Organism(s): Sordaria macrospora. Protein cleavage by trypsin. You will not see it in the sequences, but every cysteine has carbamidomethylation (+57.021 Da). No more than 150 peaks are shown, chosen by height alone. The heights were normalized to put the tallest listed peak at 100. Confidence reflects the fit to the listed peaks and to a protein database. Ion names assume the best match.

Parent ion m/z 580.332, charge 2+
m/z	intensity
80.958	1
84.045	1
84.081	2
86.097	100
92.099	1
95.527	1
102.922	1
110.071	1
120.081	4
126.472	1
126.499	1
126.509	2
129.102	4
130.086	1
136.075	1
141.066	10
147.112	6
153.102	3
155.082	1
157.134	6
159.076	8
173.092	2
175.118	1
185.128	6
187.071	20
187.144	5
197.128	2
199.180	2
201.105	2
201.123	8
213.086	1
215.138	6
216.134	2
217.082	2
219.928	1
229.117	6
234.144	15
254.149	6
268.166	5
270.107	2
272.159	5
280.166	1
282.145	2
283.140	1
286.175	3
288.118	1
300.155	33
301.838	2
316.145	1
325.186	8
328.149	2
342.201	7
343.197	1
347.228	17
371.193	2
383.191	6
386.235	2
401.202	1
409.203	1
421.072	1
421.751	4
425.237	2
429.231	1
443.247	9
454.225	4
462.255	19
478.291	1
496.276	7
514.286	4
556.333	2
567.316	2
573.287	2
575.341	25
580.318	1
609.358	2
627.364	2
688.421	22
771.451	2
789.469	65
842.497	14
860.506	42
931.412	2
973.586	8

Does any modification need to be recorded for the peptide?
No, none to report.

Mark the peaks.
imm L/I at 86.10, y(7) at 789.47, y(8) at 860.51, b(3) at 300.16, y(5) at 575.34, y(6) at 688.42, b(2) at 187.07, y(4) at 462.26, y(3) at 347.23, y(2) at 234.14, y(8)-H2O at 842.50, int(TLLD) at 443.25, a(2) at 159.08, int(LS) at 201.12, y(9) at 973.59, int(LLD) at 342.20, int(TL) at 215.14, int(LA-CO) at 157.13, int(LA) at 185.13, y(1) at 147.11, int(DL) at 229.12, int(LAT-H2O) at 268.17, a(3) at 272.16, int(TL-CO) at 187.14, y(1)-H2O at 129.10, y(8)-H2O^2 at 421.75, b(5)-H2O at 454.23, int(LAT) at 286.18, b(3)-H2O at 282.15, b(6)-H2O at 567.32, int(AT) at 173.09, b(4) at 371.19, imm K-NH3 at 84.08, int(TL-H2O) at 197.13, y(2)-H2O at 216.13, y(7)-H2O^2 at 386.24, y(9)-H2O^2 at 478.29, int(DLAT) at 401.20, int(LDLS) at 429.23, y(1)-NH3 at 130.09, int(AT-H2O) at 155.08, a(4) at 343.20

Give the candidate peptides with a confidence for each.
ADLATLLDLSK
Posterior probability: 0.99

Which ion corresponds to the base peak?
The signal at m/z 86.097 corresponds to imm L/I, namely the immonium ion of leucine or isoleucine.